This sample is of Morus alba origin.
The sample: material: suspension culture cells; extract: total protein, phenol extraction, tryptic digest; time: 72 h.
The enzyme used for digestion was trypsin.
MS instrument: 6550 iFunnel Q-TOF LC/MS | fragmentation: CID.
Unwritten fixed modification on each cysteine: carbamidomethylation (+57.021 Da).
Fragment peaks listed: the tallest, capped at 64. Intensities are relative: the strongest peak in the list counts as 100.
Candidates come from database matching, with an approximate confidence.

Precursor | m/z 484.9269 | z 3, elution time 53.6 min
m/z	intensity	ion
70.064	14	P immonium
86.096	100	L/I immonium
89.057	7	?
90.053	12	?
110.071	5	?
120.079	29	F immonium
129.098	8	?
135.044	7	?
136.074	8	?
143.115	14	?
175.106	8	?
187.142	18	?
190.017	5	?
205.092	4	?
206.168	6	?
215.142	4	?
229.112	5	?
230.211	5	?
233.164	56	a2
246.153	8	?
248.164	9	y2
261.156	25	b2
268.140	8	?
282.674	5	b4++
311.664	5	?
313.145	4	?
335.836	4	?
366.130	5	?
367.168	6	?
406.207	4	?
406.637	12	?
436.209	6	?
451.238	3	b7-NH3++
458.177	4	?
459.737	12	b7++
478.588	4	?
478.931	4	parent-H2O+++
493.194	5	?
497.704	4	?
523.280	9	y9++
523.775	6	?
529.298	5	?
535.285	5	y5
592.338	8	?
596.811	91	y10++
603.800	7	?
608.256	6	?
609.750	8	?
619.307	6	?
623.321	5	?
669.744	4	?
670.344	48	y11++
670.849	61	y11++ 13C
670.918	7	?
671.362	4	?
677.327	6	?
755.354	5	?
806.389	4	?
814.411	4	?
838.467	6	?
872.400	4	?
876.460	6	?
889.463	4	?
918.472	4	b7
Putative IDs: {"LFFRPEQVGMTK": "90%"}
Theoretical neutral mass: 1451.7595 Da
Intensity explained: 61%
Bond coverage: 6 of 11
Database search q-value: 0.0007
Protein: Ubiquitin-like modifier-activating enzyme 5 (L484_005507, W9RVL0)
Neutral mass: 1451.759 Da
Order not shown by the fragments: P5-Q7, V8-M10, T11-K12